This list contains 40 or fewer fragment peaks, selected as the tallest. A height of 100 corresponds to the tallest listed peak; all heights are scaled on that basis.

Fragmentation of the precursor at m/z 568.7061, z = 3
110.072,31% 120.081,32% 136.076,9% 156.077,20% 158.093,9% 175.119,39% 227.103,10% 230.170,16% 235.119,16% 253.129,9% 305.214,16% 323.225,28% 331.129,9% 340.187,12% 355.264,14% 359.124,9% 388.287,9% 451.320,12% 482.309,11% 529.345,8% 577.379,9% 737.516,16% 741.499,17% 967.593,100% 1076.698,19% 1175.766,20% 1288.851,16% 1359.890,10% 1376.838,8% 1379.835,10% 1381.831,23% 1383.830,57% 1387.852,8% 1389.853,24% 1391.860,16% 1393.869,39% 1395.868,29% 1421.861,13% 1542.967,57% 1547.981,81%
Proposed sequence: (+304.21)-K(+304.21)PELVLAAVR (confidence 0.99)
Mods: a TMTpro tag on the N-terminus and a TMTpro tag on K1; Calculated mass: 1703.0955 Da; Precursor error: +0.6 ppm; Intensity explained: 33%; Cleavages seen: 7 of 9; From protein: Protein unc-45 homolog B (UNC45B, Q8IWX7); Residues: 192-201; Neutral mass: 1703.096 Da
Matched peaks:
m/z 158.093: y1-NH3
m/z 175.119: y1
m/z 305.214: tag ion
m/z 340.187: int PEL
m/z 482.309: b3(2+)
m/z 529.345: y5
m/z 737.516: b1
m/z 741.499: y7
m/z 967.593: y9
m/z 1076.698: b4
m/z 1175.766: b5
m/z 1288.851: b6
m/z 1359.890: b7

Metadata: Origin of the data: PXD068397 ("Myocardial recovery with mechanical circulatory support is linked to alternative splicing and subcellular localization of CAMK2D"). Sample species: Homo sapiens. Protease: trypsin. Acquisition was done on Q Exactive HF-X. Fragments with a clear isotope pattern were recalculated as singly charged ions.